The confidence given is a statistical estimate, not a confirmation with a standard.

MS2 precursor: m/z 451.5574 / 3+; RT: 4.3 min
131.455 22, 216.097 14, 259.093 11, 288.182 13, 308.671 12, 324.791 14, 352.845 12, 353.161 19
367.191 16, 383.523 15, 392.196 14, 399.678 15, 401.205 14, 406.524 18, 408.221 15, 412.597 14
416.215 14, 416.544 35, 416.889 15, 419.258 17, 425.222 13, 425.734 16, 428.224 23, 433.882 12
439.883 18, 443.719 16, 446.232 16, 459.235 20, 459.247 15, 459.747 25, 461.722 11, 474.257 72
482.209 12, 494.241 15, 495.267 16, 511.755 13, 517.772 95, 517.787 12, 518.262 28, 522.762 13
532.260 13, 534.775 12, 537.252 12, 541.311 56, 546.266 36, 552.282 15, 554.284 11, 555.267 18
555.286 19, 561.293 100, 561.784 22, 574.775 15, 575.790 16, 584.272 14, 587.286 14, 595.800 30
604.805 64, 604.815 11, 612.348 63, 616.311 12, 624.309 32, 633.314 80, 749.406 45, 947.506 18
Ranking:
1) SGSSSPTHAKSAHV (very strong)
Mass error: +1.7 ppm | Bond coverage: 9 of 13 | Taxon: Mus musculus | Residues whose order the peaks leave open: K10-V14
Annotation: 425.73: y8^2, 461.72: b10-H2O^2, 474.26: y9^2, 517.77: y10^2, 541.31: y5, 552.28: y11-H2O^2, 561.29: y11^2, 595.80: y12-H2O^2, 604.81: y12^2, 612.35: y6, 624.31: y13-H2O^2, 633.31: y13^2, 749.41: y7, 947.51: y9

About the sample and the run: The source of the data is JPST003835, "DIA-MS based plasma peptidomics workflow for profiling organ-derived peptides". Sample origin: Mus musculus. Sample details: material: cerebellum; extract: endogenous peptide extract. The peptides were analyzed without enzymatic digestion. The mass spectrometer was timsTOF HT.